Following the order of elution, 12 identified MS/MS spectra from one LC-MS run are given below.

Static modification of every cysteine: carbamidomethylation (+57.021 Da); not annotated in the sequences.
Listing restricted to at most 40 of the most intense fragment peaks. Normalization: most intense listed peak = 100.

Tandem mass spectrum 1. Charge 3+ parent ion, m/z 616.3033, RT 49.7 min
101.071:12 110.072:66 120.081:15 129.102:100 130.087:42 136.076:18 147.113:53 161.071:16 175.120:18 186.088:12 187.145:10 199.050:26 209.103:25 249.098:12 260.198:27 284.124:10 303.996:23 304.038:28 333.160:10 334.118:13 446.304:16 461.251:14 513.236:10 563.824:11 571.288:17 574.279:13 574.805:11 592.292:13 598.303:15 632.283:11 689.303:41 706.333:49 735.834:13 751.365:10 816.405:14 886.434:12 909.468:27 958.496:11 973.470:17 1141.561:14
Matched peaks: [(101.071, "Imm-Q"), (110.072, "Imm-H"), (120.081, "Imm-F"), (129.102, "y(1)-H2O"), (130.087, "y(1)-NH3"), (147.113, "y(1)"), (186.088, "GQ internal"), (260.198, "y(2)"), (284.124, "PAD internal"), (446.304, "y(4)"), (461.251, "b(4)"), (571.288, "y(10)++"), (574.279, "b(5)-H2O"), (592.292, "b(5)"), (689.303, "b(6)-NH3"), (706.333, "b(6)"), (973.470, "y(8)"), (1141.561, "y(10)")]
Best hit: KGQFMNPADM(+15.99)QHSVLK
ID confidence: 0.90

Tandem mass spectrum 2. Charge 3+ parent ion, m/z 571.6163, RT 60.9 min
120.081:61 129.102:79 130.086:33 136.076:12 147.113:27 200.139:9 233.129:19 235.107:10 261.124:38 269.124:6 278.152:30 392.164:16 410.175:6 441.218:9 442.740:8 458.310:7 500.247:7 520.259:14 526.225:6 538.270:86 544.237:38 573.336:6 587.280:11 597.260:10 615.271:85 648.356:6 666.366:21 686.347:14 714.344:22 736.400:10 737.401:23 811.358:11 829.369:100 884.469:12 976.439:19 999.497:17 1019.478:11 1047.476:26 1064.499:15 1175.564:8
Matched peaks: [(120.081, "Imm-F"), (129.102, "y(1)-H2O"), (130.086, "y(1)-NH3"), (136.076, "Imm-Y"), (147.113, "y(1)"), (200.139, "AK internal"), (261.124, "y(2)-NH3"), (269.124, "b(2)-NH3"), (278.152, "y(2)"), (392.164, "PYM internal"), (441.218, "y(3)"), (442.740, "y(7)++"), (500.247, "y(8)++"), (520.259, "y(4)-H2O"), (526.225, "b(4)-H2O"), (538.270, "y(4)"), (544.237, "b(4)"), (587.280, "a(5)"), (597.260, "b(5)-H2O"), (615.271, "b(5)"), (666.366, "y(5)"), (686.347, "a(6)"), (714.344, "b(6)"), (737.401, "y(6)"), (811.358, "b(7)-H2O"), (829.369, "b(7)"), (884.469, "y(7)"), (976.439, "b(8)"), (999.497, "y(8)"), (1019.478, "a(9)"), (1047.476, "b(9)"), (1175.564, "b(10)")]
Best hit: EREEAVDFAKPYMK
ID confidence: 0.99

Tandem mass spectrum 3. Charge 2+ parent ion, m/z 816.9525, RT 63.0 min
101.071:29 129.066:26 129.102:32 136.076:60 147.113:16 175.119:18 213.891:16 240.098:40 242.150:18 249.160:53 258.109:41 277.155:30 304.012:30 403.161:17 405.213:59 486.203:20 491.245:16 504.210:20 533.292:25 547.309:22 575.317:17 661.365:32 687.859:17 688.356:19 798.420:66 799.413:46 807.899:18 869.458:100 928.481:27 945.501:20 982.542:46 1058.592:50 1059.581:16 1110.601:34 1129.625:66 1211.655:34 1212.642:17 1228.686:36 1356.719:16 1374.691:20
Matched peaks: [(101.071, "Imm-Q"), (129.102, "y(1)-H2O"), (136.076, "Imm-Y"), (147.113, "y(1)"), (249.160, "a(2)"), (277.155, "b(2)"), (405.213, "b(3)"), (533.292, "y(4)"), (575.317, "b(5)"), (928.481, "y(8)-NH3"), (945.501, "y(8)"), (1058.592, "y(9)"), (1129.625, "y(10)")]
Best hit: YLQVAIQGNIKEEK
ID confidence: 0.99
Probably co-isolated: EQYTQIAHNLASTR [z=2] - y(1) 175.119, b(2) 258.109, y(6) 661.365, y(7) 798.420, y(8) 869.458, y(9) 982.542, y(10) 1110.601, y(11) 1211.655

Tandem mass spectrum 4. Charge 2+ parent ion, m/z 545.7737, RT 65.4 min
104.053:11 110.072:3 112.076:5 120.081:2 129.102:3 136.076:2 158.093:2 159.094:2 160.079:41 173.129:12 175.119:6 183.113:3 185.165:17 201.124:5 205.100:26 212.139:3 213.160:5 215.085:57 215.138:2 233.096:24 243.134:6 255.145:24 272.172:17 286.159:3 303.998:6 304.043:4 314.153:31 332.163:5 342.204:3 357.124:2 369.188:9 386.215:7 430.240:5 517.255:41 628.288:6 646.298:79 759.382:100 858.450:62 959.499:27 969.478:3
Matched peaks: [(104.053, "Imm-M"), (158.093, "y(1)-NH3"), (173.129, "TV-CO internal"), (175.119, "y(1)"), (183.113, "TV-H2O internal"), (185.165, "VI-CO internal"), (201.124, "TV internal"), (205.100, "a(2)"), (213.160, "VI internal"), (215.085, "b(2)-H2O"), (215.138, "IE-CO internal"), (233.096, "b(2)"), (243.134, "IE internal"), (255.145, "y(2)-NH3"), (272.172, "y(2)"), (314.153, "b(3)-H2O"), (332.163, "b(3)"), (342.204, "VIE internal"), (369.188, "y(3)-NH3"), (386.215, "y(3)"), (517.255, "y(4)"), (628.288, "y(5)-H2O"), (646.298, "y(5)"), (759.382, "y(6)"), (858.450, "y(7)"), (959.499, "y(8)")]
Best hit: MTVIEMNPR
ID confidence: 0.99

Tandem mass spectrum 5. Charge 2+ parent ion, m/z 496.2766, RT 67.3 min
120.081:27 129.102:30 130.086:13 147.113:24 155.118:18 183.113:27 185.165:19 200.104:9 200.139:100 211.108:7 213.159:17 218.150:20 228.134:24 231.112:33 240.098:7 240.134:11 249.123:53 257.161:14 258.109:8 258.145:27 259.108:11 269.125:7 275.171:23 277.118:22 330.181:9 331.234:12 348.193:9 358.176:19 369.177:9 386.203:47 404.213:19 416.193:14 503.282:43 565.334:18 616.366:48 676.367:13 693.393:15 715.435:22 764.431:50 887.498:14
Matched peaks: [(120.081, "Imm-F"), (129.102, "y(1)-H2O"), (130.086, "y(1)-NH3"), (147.113, "y(1)"), (185.165, "VL-CO internal"), (213.159, "VL internal"), (240.098, "EQ-H2O internal"), (249.123, "a(2)"), (257.161, "y(2)-H2O"), (258.109, "EQ internal"), (258.145, "y(2)-NH3"), (259.108, "b(2)-H2O"), (275.171, "y(2)"), (277.118, "b(2)"), (348.193, "a(3)"), (358.176, "b(3)-H2O"), (386.203, "y(3)-H2O"), (404.213, "y(3)"), (503.282, "y(4)"), (616.366, "y(5)"), (715.435, "y(6)")]
Best hit: EFVLVEQK
ID confidence: 0.99

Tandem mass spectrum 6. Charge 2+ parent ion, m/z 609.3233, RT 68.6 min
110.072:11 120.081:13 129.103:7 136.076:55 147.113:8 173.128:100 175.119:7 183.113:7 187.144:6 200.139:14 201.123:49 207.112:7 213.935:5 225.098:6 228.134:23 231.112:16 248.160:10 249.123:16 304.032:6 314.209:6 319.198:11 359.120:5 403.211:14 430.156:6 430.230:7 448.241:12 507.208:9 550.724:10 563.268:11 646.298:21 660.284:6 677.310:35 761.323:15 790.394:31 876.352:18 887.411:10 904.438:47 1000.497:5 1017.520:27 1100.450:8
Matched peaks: [(129.103, "y(1)-H2O"), (147.113, "y(1)"), (173.128, "a(2)"), (183.113, "b(2)-H2O"), (200.139, "LN-CO internal"), (201.123, "b(2)"), (228.134, "LN internal"), (248.160, "y(2)"), (314.209, "b(3)"), (319.198, "y(3)"), (359.120, "NDE internal"), (430.156, "NDEA internal"), (430.230, "y(4)-H2O"), (448.241, "y(4)"), (563.268, "y(5)"), (660.284, "y(6)-NH3"), (677.310, "y(6)"), (790.394, "y(7)"), (887.411, "y(8)-NH3"), (904.438, "y(8)"), (1000.497, "y(9)-NH3"), (1017.520, "y(9)")]
Best hit: SLLNINDEATK
ID confidence: 0.99

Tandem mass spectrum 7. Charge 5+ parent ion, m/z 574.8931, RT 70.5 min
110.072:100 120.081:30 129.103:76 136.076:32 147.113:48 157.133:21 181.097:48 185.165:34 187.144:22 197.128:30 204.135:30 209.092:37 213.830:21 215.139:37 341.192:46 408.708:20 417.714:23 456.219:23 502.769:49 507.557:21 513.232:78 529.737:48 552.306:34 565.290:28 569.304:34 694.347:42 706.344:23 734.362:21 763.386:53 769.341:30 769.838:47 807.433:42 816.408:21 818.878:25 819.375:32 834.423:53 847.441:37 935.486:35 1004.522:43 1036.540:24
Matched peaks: [(110.072, "Imm-H"), (129.103, "y(1)-H2O"), (147.113, "y(1)"), (204.135, "y(2)"), (209.092, "b(2)-NH3"), (341.192, "y(3)"), (408.708, "y(8)-H2O++"), (417.714, "y(8)++"), (456.219, "y(4)"), (502.769, "y(10)++"), (529.737, "b(9)-H2O++"), (552.306, "y(11)++"), (569.304, "y(5)"), (763.386, "y(7)"), (769.341, "b(13)-H2O++"), (769.838, "b(13)-NH3++"), (816.408, "y(8)-H2O"), (818.878, "b(14)-H2O++"), (819.375, "b(14)-NH3++"), (834.423, "y(8)"), (1004.522, "y(10)")]
Best hit: QPIEQNHNDIHNDVIVGLAGHIDHGK
ID confidence: 0.90

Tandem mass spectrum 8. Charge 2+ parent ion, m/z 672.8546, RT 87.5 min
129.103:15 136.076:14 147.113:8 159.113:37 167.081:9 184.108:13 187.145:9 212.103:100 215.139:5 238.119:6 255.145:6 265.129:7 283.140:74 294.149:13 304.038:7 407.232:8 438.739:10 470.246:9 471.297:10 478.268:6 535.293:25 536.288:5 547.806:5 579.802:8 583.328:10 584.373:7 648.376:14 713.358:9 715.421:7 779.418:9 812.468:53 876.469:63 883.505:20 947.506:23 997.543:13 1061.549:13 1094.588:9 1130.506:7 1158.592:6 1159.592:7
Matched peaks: [(129.103, "y(1)-H2O"), (147.113, "y(1)"), (159.113, "a(2)"), (283.140, "PNA internal"), (294.149, "y(2)"), (407.232, "y(3)"), (438.739, "y(8)++"), (470.246, "PMLGA internal"), (478.268, "y(4)"), (535.293, "y(5)"), (547.806, "y(11)-CH4SO++"), (579.802, "y(11)++"), (583.328, "PMLGAL internal"), (584.373, "y(6)-CH4SO"), (648.376, "y(6)"), (715.421, "y(7)-CH4SO"), (779.418, "y(7)"), (812.468, "y(8)-CH4SO"), (876.469, "y(8)"), (883.505, "y(9)-CH4SO"), (947.506, "y(9)"), (1061.549, "y(10)"), (1158.592, "y(11)"), (1159.592, "y(11) 13C")]
Best hit: SVPNAPMLGALM(+15.99)K
ID confidence: 0.99

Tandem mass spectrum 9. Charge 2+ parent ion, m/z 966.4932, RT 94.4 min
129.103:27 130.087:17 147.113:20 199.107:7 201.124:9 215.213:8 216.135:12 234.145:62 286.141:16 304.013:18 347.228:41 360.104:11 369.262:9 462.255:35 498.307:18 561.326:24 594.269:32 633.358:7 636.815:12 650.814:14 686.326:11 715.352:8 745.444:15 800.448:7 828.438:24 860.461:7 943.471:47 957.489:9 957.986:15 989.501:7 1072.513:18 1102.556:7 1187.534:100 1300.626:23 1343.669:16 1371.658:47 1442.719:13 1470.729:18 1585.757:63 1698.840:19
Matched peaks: [(129.103, "y(1)-H2O"), (130.087, "y(1)-NH3"), (147.113, "y(1)"), (201.124, "LS internal"), (216.135, "y(2)-H2O"), (234.145, "y(2)"), (286.141, "GID internal"), (347.228, "y(3)"), (360.104, "DED internal"), (369.262, "b(3)"), (462.255, "y(4)"), (498.307, "b(4)"), (561.326, "y(5)"), (594.269, "b(10)++"), (650.814, "b(11)++"), (686.326, "b(12)++"), (715.352, "b(6)"), (745.444, "y(7)"), (800.448, "a(7)"), (828.438, "b(7)"), (860.461, "y(8)"), (943.471, "b(8)"), (957.489, "parent-H2O++"), (957.986, "parent-NH3++"), (989.501, "y(9)"), (1072.513, "b(9)"), (1187.534, "b(10)"), (1300.626, "b(11)"), (1343.669, "a(12)"), (1371.658, "b(12)"), (1470.729, "b(13)"), (1585.757, "b(14)"), (1698.840, "b(15)")]
Best hit: RLVECGIDEDLAVDLSK
ID confidence: 0.99

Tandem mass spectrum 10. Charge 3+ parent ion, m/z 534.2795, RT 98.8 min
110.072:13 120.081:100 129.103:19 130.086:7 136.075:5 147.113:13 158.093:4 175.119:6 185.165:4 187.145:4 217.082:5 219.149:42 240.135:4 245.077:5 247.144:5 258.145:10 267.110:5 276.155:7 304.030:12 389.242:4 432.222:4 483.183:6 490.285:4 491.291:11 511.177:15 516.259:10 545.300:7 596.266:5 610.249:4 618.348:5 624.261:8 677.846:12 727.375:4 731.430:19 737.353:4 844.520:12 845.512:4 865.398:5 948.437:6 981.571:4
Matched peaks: [(110.072, "Imm-H"), (120.081, "Imm-F"), (129.103, "y(1)-H2O"), (130.086, "y(1)-NH3"), (147.113, "y(1)"), (217.082, "DE-CO internal"), (219.149, "a(2)"), (245.077, "DE internal"), (247.144, "b(2)"), (258.145, "y(2)-H2O"), (267.110, "EH internal"), (276.155, "y(2)"), (389.242, "y(3)"), (490.285, "y(4)"), (491.291, "y(8)++"), (511.177, "DEEH internal"), (618.348, "y(5)"), (677.846, "y(11)++"), (727.375, "y(12)++"), (731.430, "y(6)"), (844.520, "y(7)"), (981.571, "y(8)")]
Best hit: FVDEEHILQTLEK
ID confidence: 0.99

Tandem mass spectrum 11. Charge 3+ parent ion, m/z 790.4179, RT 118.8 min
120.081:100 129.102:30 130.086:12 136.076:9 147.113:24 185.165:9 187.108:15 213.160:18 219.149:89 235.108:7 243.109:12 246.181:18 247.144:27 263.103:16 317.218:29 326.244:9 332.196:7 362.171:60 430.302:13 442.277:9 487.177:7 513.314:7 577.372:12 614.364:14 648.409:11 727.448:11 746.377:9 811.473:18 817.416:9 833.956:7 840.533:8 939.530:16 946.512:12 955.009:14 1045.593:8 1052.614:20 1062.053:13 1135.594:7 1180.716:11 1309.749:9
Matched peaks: [(120.081, "Imm-F"), (129.102, "y(1)-H2O"), (130.086, "y(1)-NH3"), (136.076, "Imm-Y"), (147.113, "y(1)"), (219.149, "a(2)"), (235.108, "YA internal"), (243.109, "NQ internal"), (246.181, "y(2)"), (247.144, "b(2)"), (263.103, "FD internal"), (317.218, "y(3)"), (332.196, "AFI internal"), (362.171, "b(3)"), (430.302, "y(4)"), (487.177, "NQDE internal"), (577.372, "y(5)"), (648.409, "y(6)"), (811.473, "y(7)"), (833.956, "y(14)++"), (939.530, "y(8)"), (955.009, "y(16)++"), (1052.614, "y(9)"), (1062.053, "y(18)++"), (1135.594, "y(19)++"), (1180.716, "y(10)"), (1309.749, "y(11)")]
Best hit: VFDVNQDELEKLQYAFIAVK
ID confidence: 0.99

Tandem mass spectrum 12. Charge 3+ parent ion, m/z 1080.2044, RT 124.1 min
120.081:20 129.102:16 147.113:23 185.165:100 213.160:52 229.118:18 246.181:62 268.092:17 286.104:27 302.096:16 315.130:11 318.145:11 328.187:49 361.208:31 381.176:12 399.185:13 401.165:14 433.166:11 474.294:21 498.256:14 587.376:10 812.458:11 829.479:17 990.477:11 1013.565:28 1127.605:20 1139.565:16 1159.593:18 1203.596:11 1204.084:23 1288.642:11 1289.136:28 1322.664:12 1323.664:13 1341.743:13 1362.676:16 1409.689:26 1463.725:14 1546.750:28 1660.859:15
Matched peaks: [(120.081, "Imm-F"), (129.102, "y(1)-H2O"), (147.113, "y(1)"), (185.165, "a(2)"), (213.160, "b(2)"), (229.118, "LD internal"), (246.181, "y(2)"), (315.130, "ENA internal"), (328.187, "b(3)"), (361.208, "y(3)"), (474.294, "y(4)"), (498.256, "b(5)-H2O"), (587.376, "y(5)"), (812.458, "y(7)-NH3"), (829.479, "y(7)"), (1159.593, "y(10)"), (1288.642, "y(23)++"), (1289.136, "y(23)++ 13C"), (1322.664, "y(11)"), (1323.664, "y(11) 13C"), (1409.689, "y(12)"), (1546.750, "y(13)")]
Best hit: VLDSTFGIENALMSTIHSYTNDQNLLDVK
ID confidence: 0.99

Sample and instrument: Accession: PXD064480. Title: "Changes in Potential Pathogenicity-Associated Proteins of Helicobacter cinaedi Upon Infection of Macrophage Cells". Source species: Helicobacter cinaedi CCUG 18818 = ATCC BAA-847. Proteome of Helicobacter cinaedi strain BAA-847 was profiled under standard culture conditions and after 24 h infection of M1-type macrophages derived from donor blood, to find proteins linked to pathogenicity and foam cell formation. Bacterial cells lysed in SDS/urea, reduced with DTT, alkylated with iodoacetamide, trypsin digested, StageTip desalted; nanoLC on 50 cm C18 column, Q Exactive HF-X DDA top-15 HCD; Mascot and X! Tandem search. Recorded for this sample: strain: ATCC BAA-847. The peptides result from digestion with trypsin.